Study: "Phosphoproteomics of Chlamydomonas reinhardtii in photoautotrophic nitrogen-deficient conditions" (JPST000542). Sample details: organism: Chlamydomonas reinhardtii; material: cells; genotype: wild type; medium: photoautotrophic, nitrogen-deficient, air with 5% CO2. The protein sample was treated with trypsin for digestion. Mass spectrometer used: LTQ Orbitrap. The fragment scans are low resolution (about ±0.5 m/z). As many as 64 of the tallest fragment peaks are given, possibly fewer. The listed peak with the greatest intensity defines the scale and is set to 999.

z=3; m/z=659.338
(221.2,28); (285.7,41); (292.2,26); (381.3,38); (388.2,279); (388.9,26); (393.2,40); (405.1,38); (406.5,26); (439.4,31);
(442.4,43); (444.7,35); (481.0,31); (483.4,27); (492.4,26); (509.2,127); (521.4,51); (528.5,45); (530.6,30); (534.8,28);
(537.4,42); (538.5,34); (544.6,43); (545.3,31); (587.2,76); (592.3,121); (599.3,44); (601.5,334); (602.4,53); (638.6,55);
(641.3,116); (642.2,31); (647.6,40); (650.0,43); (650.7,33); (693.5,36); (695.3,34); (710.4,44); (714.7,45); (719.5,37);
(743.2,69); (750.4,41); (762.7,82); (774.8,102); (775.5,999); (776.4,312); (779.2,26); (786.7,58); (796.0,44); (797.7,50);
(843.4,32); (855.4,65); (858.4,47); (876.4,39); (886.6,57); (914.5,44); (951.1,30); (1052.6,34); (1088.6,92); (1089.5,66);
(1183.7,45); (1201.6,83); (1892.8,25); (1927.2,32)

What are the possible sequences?
GSFISGGLGALGALPAPAS[+79.9663]PR - 99%

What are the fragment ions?
  292.2 b3+
  388.2 y7++ or b4-NH3+
  405.1 b4+
  439.4 y3+
  444.7 y8++
  492.4 b5+
  641.3 b15-H2O++ or b15-NH3++
  650.0 b15++
  714.7 y15++
  719.5 b8+
  743.2 y16++
  775.5 y7+
  786.7 y17++
  951.1 y20-H2O++
  1088.6 b13+
  1089.5 b13+ M+1
  1201.6 b14+

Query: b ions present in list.
b3, b4, b5, b8, b13, b14 and b15.

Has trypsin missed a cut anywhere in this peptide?
Zero.

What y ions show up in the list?
y3, y7, y8, y15, y16 and y17.